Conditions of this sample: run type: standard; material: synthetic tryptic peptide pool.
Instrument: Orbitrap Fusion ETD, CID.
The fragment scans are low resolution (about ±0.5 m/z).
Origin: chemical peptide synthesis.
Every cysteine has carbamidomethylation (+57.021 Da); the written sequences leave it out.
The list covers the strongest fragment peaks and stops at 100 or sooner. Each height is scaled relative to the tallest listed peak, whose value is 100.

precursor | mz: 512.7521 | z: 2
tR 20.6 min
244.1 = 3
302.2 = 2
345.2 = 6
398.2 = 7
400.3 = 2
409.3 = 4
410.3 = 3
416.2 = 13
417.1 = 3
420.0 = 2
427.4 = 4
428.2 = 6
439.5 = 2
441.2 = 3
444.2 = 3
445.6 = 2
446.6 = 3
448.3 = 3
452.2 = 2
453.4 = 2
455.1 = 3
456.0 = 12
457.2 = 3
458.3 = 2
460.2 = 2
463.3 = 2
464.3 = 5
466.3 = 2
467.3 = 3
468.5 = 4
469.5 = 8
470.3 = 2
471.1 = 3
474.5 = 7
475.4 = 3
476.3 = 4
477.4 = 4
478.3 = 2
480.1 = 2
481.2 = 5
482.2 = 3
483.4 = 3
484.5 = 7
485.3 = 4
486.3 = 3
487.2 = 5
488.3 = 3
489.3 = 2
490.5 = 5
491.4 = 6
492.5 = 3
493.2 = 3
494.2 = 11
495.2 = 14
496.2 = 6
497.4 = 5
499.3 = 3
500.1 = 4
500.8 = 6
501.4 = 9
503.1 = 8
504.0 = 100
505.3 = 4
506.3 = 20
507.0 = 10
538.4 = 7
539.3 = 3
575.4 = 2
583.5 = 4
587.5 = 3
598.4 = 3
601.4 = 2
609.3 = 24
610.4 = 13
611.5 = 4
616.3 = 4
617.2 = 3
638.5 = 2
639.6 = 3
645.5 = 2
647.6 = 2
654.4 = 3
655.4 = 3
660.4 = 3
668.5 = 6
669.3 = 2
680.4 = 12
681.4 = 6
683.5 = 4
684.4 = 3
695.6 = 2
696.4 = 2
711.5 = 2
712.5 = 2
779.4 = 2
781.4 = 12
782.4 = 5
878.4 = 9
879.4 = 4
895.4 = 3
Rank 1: GGETAAEYVK (99%)
Chemical formula: C44H69N11O17 | Monoisotopic mass: 1023.4873 Da | Bond coverage: 8 of 9 | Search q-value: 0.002 | Measured neutral mass: 1023.490 Da | Peptide ends: one end was not made by the enzyme
Assignments:
- parent-H2O++, 504.0
- y(5), 609.3
- b(5), 416.2
- y(5) 13C, 610.4
- y(8)++, 456.0
- y(6), 680.4
- y(7), 781.4
- b(9), 878.4
- y(4), 538.4
- b(4), 345.2
- y(6) 13C, 681.4
- b(6), 487.2
- y(7) 13C, 782.4
- b(7), 616.3
- y(3), 409.3
- b(9) 13C, 879.4
- b(3), 244.1
- b(5) 13C, 417.1
- y(4) 13C, 539.3
- b(8), 779.4